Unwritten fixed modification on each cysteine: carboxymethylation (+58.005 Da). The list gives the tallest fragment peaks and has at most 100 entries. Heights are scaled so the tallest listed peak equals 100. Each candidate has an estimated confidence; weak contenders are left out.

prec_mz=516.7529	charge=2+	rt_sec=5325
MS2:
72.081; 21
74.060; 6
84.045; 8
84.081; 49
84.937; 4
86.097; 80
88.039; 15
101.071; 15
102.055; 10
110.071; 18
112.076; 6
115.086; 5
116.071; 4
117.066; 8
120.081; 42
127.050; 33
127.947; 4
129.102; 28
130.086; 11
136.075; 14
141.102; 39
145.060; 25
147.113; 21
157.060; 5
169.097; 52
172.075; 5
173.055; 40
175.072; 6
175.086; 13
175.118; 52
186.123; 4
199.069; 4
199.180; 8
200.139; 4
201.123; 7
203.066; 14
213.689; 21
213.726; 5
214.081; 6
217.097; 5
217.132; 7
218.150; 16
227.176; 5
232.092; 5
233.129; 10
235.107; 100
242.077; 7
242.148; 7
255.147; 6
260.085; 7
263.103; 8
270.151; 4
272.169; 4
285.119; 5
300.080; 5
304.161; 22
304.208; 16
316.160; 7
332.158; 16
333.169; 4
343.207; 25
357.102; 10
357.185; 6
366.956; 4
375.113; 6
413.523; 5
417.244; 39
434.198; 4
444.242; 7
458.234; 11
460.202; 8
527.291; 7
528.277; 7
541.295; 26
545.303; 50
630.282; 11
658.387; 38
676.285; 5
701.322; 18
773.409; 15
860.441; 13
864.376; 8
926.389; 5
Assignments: 175.118 [y1], 304.161 [y2], 458.234 [y4], 773.409 [y7], 145.060 [b2], 260.085 [b3], 127.050 [b2-H2O], 242.077 [b3-H2O], 117.066 [a2], 232.092 [a3], 74.060 [T immonium], 84.045 [E-H2O immonium], 86.097 [L/I immonium], 88.039 [D immonium], 102.055 [E immonium]
Hits: {"SGDTTLGPER": "95%"}
Modified residues: none; Chemical formula: C41H69N13O18; Explained intensity: 23%; Backbone bonds with an ion: 5 of 9; Source protein: Filamin A interacting protein 1 (FILIP1, A0A5F4W236); Protein positions: 983-992; Precursor neutral mass: 1031.491 Da

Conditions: The study covers Callithrix jacchus and Mus musculus. Experimental condition: health: normal; time: adult; extract: postsynaptic density fraction. Peptides were produced with trypsin as the protease. Fragment spectra were generated by HCD and measured on Q Exactive HF-X.